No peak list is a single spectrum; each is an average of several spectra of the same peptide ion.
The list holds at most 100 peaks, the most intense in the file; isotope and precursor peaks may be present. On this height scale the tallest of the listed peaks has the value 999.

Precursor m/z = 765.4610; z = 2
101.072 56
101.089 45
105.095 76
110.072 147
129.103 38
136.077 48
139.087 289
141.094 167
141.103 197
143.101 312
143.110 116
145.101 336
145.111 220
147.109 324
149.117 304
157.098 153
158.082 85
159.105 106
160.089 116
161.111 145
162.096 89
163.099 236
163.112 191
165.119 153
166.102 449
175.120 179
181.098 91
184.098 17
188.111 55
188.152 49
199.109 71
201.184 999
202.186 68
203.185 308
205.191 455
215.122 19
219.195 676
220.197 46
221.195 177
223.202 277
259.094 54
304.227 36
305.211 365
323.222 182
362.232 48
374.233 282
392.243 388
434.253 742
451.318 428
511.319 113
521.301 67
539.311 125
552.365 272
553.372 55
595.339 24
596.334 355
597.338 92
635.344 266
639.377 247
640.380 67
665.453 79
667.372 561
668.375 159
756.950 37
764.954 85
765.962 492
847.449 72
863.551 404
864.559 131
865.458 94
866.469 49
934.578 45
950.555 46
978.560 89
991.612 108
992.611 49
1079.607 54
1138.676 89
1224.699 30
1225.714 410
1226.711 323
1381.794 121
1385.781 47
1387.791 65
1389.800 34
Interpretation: (+304.21)-SFGAPTITK(+304.21)
Conf.: 99%
Close rivals: none
Mods: an iTRAQ 8-plex tag on the N-terminus and an iTRAQ 8-plex tag on K9
From protein: Chaperonin GroEL (groEL, P0A6F5)
Protein positions: 43-51
Identified fragments: b(4) 667.372, y(1) 451.318, y(5) 863.551, b(1) 392.243, cleaved tag 305.211, b(3) 596.334, y(2) 552.365, a(4) 639.377, b(4) iso1 668.375, y(5) iso1 864.559, b(2) 539.311, a(2) 511.319, y(7) 991.612, b(6) 865.458, b(3) iso1 597.338, y(8) 1138.676, b(7) 978.560, y(3) 665.453, b(6)-H2O 847.449, a(4) iso1 640.380, b(2)-H2O 521.301, y(2) iso1 553.372, b(8) 1079.607, b(6) iso1 866.469, y(7) iso1 992.611, a(7) 950.555, y(6) 934.578, precursor-NH3++ 756.950

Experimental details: Sample organism: Escherichia coli. Fragmentation method: HCD.